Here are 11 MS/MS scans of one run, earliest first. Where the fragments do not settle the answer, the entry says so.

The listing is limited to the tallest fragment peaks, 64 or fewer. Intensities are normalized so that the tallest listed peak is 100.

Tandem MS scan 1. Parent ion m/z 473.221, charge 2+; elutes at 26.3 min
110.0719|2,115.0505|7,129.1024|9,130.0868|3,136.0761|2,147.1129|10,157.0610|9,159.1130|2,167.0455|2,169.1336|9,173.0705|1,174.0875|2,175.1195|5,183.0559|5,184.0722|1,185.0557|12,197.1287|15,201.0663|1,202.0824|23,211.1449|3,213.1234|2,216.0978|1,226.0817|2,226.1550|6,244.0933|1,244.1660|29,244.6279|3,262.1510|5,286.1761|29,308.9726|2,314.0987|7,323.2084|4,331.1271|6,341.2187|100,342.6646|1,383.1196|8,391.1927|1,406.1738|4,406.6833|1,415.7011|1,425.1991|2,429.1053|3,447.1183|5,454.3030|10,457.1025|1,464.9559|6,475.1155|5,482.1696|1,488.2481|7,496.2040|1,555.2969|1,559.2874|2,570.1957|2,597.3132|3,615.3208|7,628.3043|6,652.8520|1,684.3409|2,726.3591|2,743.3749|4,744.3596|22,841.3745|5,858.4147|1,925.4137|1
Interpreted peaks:
- y1 +K, 147.1129
- y2 +P, 244.1660
- y3 +P, 341.2187
- y4 +L, 454.3030
- y6 +EC[Carbamidomethyl], 743.3749
- y1-H2O, 129.1024
- y1-NH3, 130.0868
- y2-H2O, 226.1550
- y3-H2O, 323.2084
- y5-NH3, 597.3132
- y7-NH3, 841.3745
- b2-H2O, 185.0557
- b3-H2O, 314.0987
- b4-NH3, 475.1155
- internal LP, 211.1449
Rank 1: SN[Deamidated]EC[Carbamidomethyl]LPPK
Confidence: 0.50
Not ruled out: SNEC[Carbamidomethyl]LPPK picked at isotope +1 (prob. 0.50)

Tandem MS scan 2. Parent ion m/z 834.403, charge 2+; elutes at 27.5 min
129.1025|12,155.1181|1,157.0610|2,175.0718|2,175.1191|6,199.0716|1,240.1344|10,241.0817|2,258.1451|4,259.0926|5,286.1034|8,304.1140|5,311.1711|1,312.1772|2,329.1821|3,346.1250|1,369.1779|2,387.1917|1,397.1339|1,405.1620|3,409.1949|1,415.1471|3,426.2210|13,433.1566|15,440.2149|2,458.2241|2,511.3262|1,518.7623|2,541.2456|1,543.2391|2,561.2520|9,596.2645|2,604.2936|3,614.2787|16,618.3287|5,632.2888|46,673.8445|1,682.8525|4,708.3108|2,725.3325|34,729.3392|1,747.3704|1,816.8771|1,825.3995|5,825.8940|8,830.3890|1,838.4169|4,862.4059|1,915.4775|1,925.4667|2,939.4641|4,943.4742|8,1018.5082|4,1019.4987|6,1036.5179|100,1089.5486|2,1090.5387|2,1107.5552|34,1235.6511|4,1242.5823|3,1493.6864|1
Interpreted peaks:
- y1 +R, 175.1191
- y2 +H, 312.1772
- y3 +N, 426.2210
- y4 +D, 541.2456
- y6 +PS, 725.3325
- y7 +L, 838.4169
- y8 +T, 939.4641
- y9 +P, 1036.5179
- y9(2+), 518.7623
- y10 +A, 1107.5552
- y11 +K, 1235.6511
- y11(2+), 618.3287
- y12(2+) +E, 682.8525
- y13(2+) +E, 747.3704
- b2 +SS, 175.0718
- b3 +E, 304.1140
- b4 +E, 433.1566
- b5 +K, 561.2520
- b6 +A, 632.2888
- b7 +P, 729.3392
- b8 +T, 830.3890
- b9 +L, 943.4742
- b12 +PSD, 1242.5823
- b14 +NH, 1493.6864
- y3-NH3, 409.1949
- y6-NH3, 708.3108
- y9-H2O, 1018.5082
- y9-NH3, 1019.4987
- y10-H2O, 1089.5486
- y12-H2O(2+), 673.8445
- b2-H2O, 157.0610
- b3-H2O, 286.1034
- b4-H2O, 415.1471
- b5-H2O, 543.2391
- b6-H2O, 614.2787
- b9-H2O, 925.4667
- a4, 405.1620
- a6, 604.2936
- a9, 915.4775
- precursor-H2O(2+), 825.3995
- precursor-NH3(2+), 825.8940
- internal EK-H2O, 240.1344
- internal EE-H2O, 241.0817
- internal EK, 258.1451
- internal EE, 259.0926
- internal EKA-H2O, 311.1711
- internal EKA, 329.1821
- internal SEE, 346.1250
- internal EEKA, 458.2241
Rank 1: SSEEKAPTLPSDNHR
Confidence: 0.99
Modifications: none

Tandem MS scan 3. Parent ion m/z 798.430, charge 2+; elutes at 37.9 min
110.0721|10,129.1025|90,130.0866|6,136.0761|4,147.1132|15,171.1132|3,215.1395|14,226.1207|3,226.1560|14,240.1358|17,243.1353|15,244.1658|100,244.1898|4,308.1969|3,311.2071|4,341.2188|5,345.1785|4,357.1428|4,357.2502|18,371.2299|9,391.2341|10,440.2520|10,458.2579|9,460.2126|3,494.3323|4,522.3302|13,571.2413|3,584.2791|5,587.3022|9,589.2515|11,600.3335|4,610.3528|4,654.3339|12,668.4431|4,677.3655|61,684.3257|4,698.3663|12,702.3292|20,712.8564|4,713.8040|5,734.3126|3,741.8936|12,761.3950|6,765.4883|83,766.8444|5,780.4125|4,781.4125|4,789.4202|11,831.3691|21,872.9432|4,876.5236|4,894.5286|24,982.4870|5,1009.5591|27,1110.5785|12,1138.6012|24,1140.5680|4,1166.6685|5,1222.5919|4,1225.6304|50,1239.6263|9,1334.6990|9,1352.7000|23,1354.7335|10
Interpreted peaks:
- y1 +K, 147.1132
- y2 +P, 244.1658
- y3 +L, 357.2502
- y6 +PLT, 668.4431
- y7 +P, 765.4883
- y8 +E, 894.5286
- y9 +D, 1009.5591
- y10 +E, 1138.6012
- y11 +S, 1225.6304
- y12(2+) +K, 677.3655
- y13(2+) +E, 741.8936
- b2 +LE, 243.1353
- b3 +K, 371.2299
- b4 +S, 458.2579
- b5 +E, 587.3022
- b6 +D, 702.3292
- b7 +E, 831.3691
- b11, 1239.6263
- b12 +L, 1352.7000
- y1-H2O, 129.1025
- y1-NH3, 130.0866
- y2-H2O, 226.1560
- y8-H2O, 876.5236
- b4-H2O, 440.2520
- b6-H2O, 684.3257
- b11-NH3, 1222.5919
- b12-H2O, 1334.6990
- a2, 215.1395
- precursor-H2O(2+), 789.4202
- internal PPL, 308.1969
- internal EKS, 345.1785
- internal PPLTL, 522.3302
Rank 1: LEKSEDEPPLTLPK
Confidence: 0.99
Modifications: none

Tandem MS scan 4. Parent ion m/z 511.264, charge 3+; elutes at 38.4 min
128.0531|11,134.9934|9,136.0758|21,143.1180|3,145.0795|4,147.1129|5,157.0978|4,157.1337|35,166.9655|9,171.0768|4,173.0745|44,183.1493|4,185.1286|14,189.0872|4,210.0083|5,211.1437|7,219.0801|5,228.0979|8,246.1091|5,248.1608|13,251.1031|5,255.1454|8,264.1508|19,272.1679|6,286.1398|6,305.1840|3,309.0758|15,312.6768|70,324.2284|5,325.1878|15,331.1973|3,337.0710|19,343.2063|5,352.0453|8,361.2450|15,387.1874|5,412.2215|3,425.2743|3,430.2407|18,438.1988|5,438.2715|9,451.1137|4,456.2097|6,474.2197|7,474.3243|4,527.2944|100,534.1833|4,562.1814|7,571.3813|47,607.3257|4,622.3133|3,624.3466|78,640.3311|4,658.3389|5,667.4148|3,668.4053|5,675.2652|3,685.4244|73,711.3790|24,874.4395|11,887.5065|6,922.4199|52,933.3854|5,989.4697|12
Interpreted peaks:
- y3 +APR, 343.2063
- y4 +S, 430.2407
- y5 +P, 527.2944
- y5(2+), 264.1508
- y6 +P, 624.3466
- y6(2+), 312.6768
- y7 +S, 711.3790
- y8 +Y, 874.4395
- y9 +D, 989.4697
- b2 +AL, 185.1286
- b7, 658.3389
- y2-NH3, 255.1454
- y6-NH3, 607.3257
- b5-H2O, 412.2215
- b7-H2O, 640.3311
- a2, 157.1337
- internal ST-H2O, 171.0768
- internal ST, 189.0872
- internal STG-H2O, 228.0979
- internal STG, 246.1091
- internal YS, 251.1031
- internal GLD, 286.1398
- internal TGLD, 387.1874
- imm(Y), 136.0758
Rank 1: ALSTGLDYSPPSAPR
Confidence: 0.99
Modifications: none

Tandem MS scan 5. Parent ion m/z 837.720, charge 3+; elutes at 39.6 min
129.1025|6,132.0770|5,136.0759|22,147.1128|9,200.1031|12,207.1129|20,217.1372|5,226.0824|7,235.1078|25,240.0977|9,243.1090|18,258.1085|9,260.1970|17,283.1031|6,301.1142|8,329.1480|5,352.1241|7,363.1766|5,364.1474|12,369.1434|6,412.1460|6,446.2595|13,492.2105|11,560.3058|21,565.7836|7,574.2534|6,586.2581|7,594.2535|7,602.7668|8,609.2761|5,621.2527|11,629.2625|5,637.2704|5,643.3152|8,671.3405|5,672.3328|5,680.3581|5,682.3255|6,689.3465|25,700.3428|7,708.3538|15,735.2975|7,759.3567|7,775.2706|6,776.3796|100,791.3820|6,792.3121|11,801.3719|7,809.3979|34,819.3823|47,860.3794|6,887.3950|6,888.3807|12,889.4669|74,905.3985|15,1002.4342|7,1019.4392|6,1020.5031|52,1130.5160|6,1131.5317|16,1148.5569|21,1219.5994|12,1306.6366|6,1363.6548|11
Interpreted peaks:
- y1 +K, 147.1128
- y2 +L, 260.1970
- y4 +GE, 446.2595
- y5 +N, 560.3058
- y6 +E, 689.3465
- y7 +S, 776.3796
- y8 +L, 889.4669
- y9 +M, 1020.5031
- y10 +Q, 1148.5569
- y11 +A, 1219.5994
- y12 +S, 1306.6366
- y13 +G, 1363.6548
- y13(2+), 682.3255
- b2 +YA, 235.1078
- b3 +E, 364.1474
- b4 +Q, 492.2105
- b5 +E, 621.2527
- b6 +N, 735.2975
- b7 +G, 792.3121
- b8 +I, 905.3985
- b9 +N, 1019.4392
- y1-H2O, 129.1025
- y6-H2O, 671.3405
- y6-NH3, 672.3328
- y7-NH3, 759.3567
- y10-NH3, 1131.5317
- y10-H2O(2+), 565.7836
- b8-H2O, 887.3950
- b8-NH3, 888.3807
- b9-NH3, 1002.4342
- a2, 207.1129
- internal AQ, 200.1031
- internal EQ-H2O, 240.0977
- internal NQ, 243.1090
- internal EQ, 258.1085
- internal ENG-H2O, 283.1031
- internal ENG, 301.1142
- internal AEQ, 329.1480
- imm(Y), 136.0759
Rank 1: YAEQENGINQGSAQMLSENGELK picked at isotope +1
Confidence: 0.90
Modifications: none

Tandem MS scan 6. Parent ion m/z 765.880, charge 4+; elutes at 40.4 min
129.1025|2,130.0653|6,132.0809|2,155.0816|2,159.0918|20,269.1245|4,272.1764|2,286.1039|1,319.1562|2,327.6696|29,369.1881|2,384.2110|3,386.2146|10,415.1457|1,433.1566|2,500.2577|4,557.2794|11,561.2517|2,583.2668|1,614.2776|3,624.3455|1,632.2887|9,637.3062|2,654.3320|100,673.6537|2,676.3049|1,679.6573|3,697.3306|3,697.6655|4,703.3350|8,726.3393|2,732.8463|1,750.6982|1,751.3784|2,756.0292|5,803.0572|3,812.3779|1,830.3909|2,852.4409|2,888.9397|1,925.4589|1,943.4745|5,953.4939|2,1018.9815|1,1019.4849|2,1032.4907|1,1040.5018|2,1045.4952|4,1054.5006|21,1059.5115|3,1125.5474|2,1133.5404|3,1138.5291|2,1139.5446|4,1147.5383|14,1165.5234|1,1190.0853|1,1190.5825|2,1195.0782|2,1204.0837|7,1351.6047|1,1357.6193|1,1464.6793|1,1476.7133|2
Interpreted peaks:
- y4, 386.2146
- y5 +N, 500.2577
- y6 +G, 557.2794
- y7 +P, 654.3320
- y7(2+), 327.6696
- y8(2+) +L, 384.2110
- y9 +W, 953.4939
- y16(2+), 852.4409
- y20(2+), 1059.5115
- b4, 433.1566
- b5 +K, 561.2517
- b6 +A, 632.2887
- b8 +PT, 830.3909
- b9 +L, 943.4745
- b13, 1357.6193
- b19(2+), 1018.9815
- b19(3+), 679.6573
- b20(2+) +A, 1054.5006
- b20(3+), 703.3350
- b21(2+) +W, 1147.5383
- b22(2+) +L, 1204.0837
- b22(3+), 803.0572
- y4-NH3, 369.1881
- y7-NH3, 637.3062
- y7-NH3(2+), 319.1562
- b3-H2O, 286.1039
- b4-H2O, 415.1457
- b6-H2O, 614.2776
- b8-H2O, 812.3779
- b9-H2O, 925.4589
- b20-H2O(2+), 1045.4952
- b21-H2O(2+), 1138.5291
- b22-H2O(2+), 1195.0782
- internal PG, 155.0816
- internal PGN, 269.1245
- imm(W), 159.0918
- b19(2+) M+1, 1019.4849
Rank 1: SSEEKAPTLPSDN[Deamidated]HRVEGTAWLPGNPGGR
Confidence: 0.90
Modifications: deamidation on N13

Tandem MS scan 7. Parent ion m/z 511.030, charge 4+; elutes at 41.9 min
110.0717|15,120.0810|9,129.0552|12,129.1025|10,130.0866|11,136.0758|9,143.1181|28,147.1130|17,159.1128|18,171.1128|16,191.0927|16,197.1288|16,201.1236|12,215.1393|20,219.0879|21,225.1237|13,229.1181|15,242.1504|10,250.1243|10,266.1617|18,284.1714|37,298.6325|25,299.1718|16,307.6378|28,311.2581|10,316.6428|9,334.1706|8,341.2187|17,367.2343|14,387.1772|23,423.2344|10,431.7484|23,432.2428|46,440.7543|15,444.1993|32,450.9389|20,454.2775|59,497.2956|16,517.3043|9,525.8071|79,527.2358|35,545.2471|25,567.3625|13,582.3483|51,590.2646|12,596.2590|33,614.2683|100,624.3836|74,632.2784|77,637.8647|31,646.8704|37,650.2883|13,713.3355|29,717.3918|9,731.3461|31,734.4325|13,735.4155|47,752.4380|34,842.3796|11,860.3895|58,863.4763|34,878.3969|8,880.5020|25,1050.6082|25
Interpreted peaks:
- y1 +K, 147.1130
- y2 +H, 284.1714
- y4 +GL, 454.2775
- y5 +I, 567.3625
- y6 +G, 624.3836
- y7 +Q, 752.4380
- y8 +Q, 880.5020
- y8(2+), 440.7543
- y9(2+) +L, 497.2956
- y10 +G, 1050.6082
- y10(2+), 525.8071
- y11(2+) +L, 582.3483
- y12(2+) +E, 646.8704
- b7, 650.2883
- b9 +VE, 878.3969
- y1-H2O, 129.1025
- y1-NH3, 130.0866
- y2-H2O, 266.1617
- y7-NH3, 735.4155
- y8-NH3, 863.4763
- y8-NH3(2+), 432.2428
- y12-H2O(2+), 637.8647
- b2-H2O, 219.0879
- b4-H2O, 387.1772
- b5-H2O, 444.1993
- b6-H2O, 545.2471
- b7-H2O, 632.2784
- b7-H2O(2+), 316.6428
- b8-H2O, 731.3461
- b9-H2O, 860.3895
- internal LG-CO, 143.1181
- internal LG, 171.1128
- internal VE-CO, 201.1236
- internal VE, 229.1181
- internal LQ, 242.1504
- internal GLQ, 299.1718
- internal GIGL, 341.2187
- imm(H), 110.0717
Rank 1: [Acetyl]-HGPAGTSVELGLQQGIGLHK
Confidence: 0.90
Modifications: acetylation on the N-terminus

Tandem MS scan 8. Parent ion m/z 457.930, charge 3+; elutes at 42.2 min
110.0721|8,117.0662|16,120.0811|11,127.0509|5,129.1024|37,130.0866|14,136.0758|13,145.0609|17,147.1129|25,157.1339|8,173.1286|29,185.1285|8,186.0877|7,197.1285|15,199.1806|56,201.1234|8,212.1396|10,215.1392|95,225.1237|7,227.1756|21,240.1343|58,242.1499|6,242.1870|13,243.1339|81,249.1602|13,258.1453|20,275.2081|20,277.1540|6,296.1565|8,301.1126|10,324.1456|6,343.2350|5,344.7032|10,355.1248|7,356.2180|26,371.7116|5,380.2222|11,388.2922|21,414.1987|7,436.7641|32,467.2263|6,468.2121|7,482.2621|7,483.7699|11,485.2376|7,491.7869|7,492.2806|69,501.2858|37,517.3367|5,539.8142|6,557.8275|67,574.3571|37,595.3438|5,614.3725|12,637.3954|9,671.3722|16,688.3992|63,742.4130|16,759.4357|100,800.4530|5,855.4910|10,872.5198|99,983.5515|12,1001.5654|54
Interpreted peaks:
- y1 +K, 147.1129
- y2 +K, 275.2081
- y3 +L, 388.2922
- y4 +E, 517.3367
- y5 +G, 574.3571
- y6 +N, 688.3992
- y6(2+), 344.7032
- y7 +A, 759.4357
- y7(2+), 380.2222
- y8 +L, 872.5198
- y8(2+), 436.7641
- y9 +Q[Deamidated], 1001.5654
- y9(2+), 501.2858
- y10(2+) +I, 557.8275
- y11(2+) +I, 614.3725
- b2 +GS, 145.0609
- b3 +I, 258.1453
- y1-H2O, 129.1024
- y1-NH3, 130.0866
- y6-NH3, 671.3722
- y7-NH3, 742.4130
- y7-NH3(2+), 371.7116
- y8-NH3, 855.4910
- y9-H2O, 983.5515
- y9-H2O(2+), 492.2806
- b2-H2O, 127.0509
- b3-H2O, 240.1343
- b5-H2O, 482.2621
- b6-H2O, 595.3438
- a2, 117.0662
- internal LA-CO, 157.1339
- internal SI-CO, 173.1286
- internal LA, 185.1285
- internal AN, 186.0877
- internal II-CO, 199.1806
- internal SI, 201.1234
- internal IQ[Deamidated]-CO, 215.1392
- internal II, 227.1756
- internal LK, 242.1870
- internal IQ[Deamidated], 243.1339
- internal NGE, 301.1126
- internal IIQ[Deamidated], 356.2180
- internal NGEL, 414.1987
Rank 1: GSIIQ[Deamidated]LANGELKK
Confidence: 0.90
Modifications: deamidation on Q5

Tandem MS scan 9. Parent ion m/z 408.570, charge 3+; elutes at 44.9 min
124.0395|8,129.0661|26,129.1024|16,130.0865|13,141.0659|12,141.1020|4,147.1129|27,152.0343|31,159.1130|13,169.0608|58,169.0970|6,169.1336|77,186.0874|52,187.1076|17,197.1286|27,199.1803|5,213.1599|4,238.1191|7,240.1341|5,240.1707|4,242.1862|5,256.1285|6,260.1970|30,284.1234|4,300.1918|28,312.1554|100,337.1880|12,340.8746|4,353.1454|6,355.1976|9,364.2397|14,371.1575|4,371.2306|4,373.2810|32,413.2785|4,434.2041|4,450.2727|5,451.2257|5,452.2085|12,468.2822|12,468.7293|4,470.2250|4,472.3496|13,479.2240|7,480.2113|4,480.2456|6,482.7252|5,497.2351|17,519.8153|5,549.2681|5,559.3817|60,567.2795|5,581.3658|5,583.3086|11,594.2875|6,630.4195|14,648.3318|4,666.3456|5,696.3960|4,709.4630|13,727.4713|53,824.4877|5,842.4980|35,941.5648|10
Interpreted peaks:
- y1 +K, 147.1129
- y2 +L, 260.1970
- y3 +L, 373.2810
- y4 +V, 472.3496
- y5 +S, 559.3817
- y6 +A, 630.4195
- y7 +P, 727.4713
- y7(2+), 364.2397
- y8 +D, 842.4980
- y9 +V, 941.5648
- y10(2+) +P, 519.8153
- b2 +GQ, 186.0874
- b5 +PVD, 497.2351
- b6 +P, 594.2875
- y1-H2O, 129.1024
- y1-NH3, 130.0865
- y2-H2O, 242.1862
- y7-H2O, 709.4630
- y8-H2O, 824.4877
- b2-NH3, 169.0608
- b5-H2O, 479.2240
- b5-NH3, 480.2113
- internal PA-CO, 141.1020
- internal SV-CO, 159.1130
- internal PA, 169.0970
- internal PV-CO, 169.1336
- internal SV, 187.1076
- internal PV, 197.1286
- internal VL, 213.1599
- internal PAS-H2O, 238.1191
- internal PAS, 256.1285
- internal DPA, 284.1234
- internal SVL, 300.1918
- internal PVD, 312.1554
- internal PASV, 355.1976
- internal DPAS, 371.1575
- internal ASVL, 371.2306
- internal SVLL, 413.2785
- internal PASVL, 468.2822
- internal PVDPA, 480.2456
- internal PVDPAS, 567.2795
- internal PASVLL, 581.3658
Rank 1: GQPVDPASVLLK
Confidence: 0.99
Modifications: none

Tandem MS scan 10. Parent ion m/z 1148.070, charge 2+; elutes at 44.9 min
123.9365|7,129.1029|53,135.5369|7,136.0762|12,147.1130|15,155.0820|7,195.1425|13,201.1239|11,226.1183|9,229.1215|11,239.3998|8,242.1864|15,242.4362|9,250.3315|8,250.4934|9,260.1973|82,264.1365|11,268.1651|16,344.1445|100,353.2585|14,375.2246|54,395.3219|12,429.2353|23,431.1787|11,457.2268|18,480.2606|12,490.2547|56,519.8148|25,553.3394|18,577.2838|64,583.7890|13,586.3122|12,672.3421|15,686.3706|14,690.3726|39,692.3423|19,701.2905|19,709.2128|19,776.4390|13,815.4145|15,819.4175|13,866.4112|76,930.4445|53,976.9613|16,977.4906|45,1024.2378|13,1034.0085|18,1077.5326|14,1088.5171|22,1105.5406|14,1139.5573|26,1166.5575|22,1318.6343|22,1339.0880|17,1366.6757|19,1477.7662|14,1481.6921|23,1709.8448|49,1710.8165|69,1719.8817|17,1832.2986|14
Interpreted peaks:
- y1 +K, 147.1130
- y2 +L, 260.1973
- y3 +D, 375.2246
- y4 +N[Deamidated], 490.2547
- y5 +S, 577.2838
- y6 +I, 690.3726
- y7 +E, 819.4175
- y9 +SA, 977.4906
- y10 +Q, 1105.5406
- y15, 1710.8165
- y18(2+) +DLK, 1034.0085
- b2 +VE, 229.1215
- b3 +D, 344.1445
- b4 +L, 457.2268
- b6 +KT, 686.3706
- b7 +E, 815.4145
- b8 +D, 930.4445
- b11 +FIQ, 1318.6343
- y1-H2O, 129.1029
- y2-H2O, 242.1864
- y10-NH3, 1088.5171
- a2, 201.1239
- a4, 429.2353
- precursor-NH3(2+), 1139.5573
- internal ISN[Deamidated]D, 431.1787
Rank 1: VEDLKTEDFIQSAEISN[Deamidated]DLK
Confidence: 0.99
Modifications: deamidation on N17

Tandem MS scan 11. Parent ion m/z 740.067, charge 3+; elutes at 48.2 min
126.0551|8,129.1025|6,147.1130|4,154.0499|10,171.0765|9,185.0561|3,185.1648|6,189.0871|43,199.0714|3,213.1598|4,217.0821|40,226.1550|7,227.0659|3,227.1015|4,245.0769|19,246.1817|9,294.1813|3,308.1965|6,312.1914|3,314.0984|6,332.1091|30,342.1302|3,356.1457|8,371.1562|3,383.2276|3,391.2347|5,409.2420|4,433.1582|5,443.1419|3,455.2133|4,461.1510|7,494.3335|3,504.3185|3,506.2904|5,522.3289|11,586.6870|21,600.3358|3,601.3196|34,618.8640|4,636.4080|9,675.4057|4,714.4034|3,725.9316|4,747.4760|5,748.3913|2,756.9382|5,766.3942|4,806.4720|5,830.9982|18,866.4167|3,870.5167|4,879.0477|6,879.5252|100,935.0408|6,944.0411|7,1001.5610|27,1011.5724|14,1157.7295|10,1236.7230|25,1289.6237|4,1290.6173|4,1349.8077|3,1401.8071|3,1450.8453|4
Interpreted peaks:
- y1 +K, 147.1130
- y2 +V, 246.1817
- y5 +PQ[Deamidated]E, 601.3196
- y6 +I, 714.4034
- y9 +PSL, 1011.5724
- y9(2+), 506.2904
- y11 +PK, 1236.7230
- y11(2+), 618.8640
- y12 +L, 1349.8077
- y12(2+), 675.4057
- y13 +T, 1450.8453
- y13(2+), 725.9316
- y15(2+) +PL, 830.9982
- y16(2+) +P, 879.5252
- y17(2+) +E, 944.0411
- y18(2+) +D, 1001.5610
- b2 +SE, 217.0821
- b3 +D, 332.1091
- b4 +E, 461.1510
- y1-H2O, 129.1025
- y16-H2O(2+), 870.5167
- y17-H2O(2+), 935.0408
- b2-H2O, 199.0714
- b3-H2O, 314.0984
- b4-H2O, 443.1419
- a2, 189.0871
- a4, 433.1582
- internal PK, 226.1550
- internal ED-H2O, 227.0659
- internal EP, 227.1015
- internal ED, 245.0769
- internal PLT-H2O, 294.1813
- internal PPL, 308.1965
- internal PLT, 312.1914
- internal DEP, 342.1302
- internal PQ[Deamidated]E, 356.1457
- internal PPLT, 409.2420
- internal PQ[Deamidated]EV, 455.2133
- internal PPLTL, 522.3289
- internal PKPSLI, 636.4080
Rank 1: SEDEPPLTLPKPSLIPQ[Deamidated]EVK
Confidence: 0.99
Modifications: deamidation on Q17

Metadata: Species sampled: Homo sapiens. Proteins were cut into peptides with trypsin. Fragmentation: HCD.